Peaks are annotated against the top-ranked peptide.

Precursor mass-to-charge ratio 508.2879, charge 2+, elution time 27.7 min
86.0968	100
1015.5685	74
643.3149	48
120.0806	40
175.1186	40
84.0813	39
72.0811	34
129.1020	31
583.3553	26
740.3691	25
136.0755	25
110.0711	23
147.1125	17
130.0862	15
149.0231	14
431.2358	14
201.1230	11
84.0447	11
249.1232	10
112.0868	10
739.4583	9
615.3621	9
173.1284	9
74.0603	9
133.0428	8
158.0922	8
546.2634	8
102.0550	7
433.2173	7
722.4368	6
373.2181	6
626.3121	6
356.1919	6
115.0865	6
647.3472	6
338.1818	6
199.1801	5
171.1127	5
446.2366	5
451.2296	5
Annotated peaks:
mz,ion
175.1186,y1
373.2181,y3
583.3553,y5
739.4583,y6
433.2173,b3
158.0922,y1-17
356.1919,y3-17
722.4368,y6-17
249.1232,a2
1015.5685,parent
74.0603,Imm-T
84.0447,Imm-E-18
86.0968,Imm-L/I
102.0550,Imm-E
112.0868,Imm-R-17
120.0806,Imm-F
Rank 1: FERPLPTR
ID confidence: 99%
Close rivals: none
Mods: none; Molecular formula: C46H74N14O12; Calculated mass: 1014.5611 Da; Explained intensity: 49%; Bond coverage: 4 of 7; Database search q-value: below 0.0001; Measured neutral mass: 1014.561 Da; Order not fixed by the main ion series: F1-E2, P4-L5, P6-T7

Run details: Species: Schistosoma mansoni. Sample conditions: material: male posterior third (back end); time: adult, 45 days after mouse infection; sex: male. Digest: trypsin.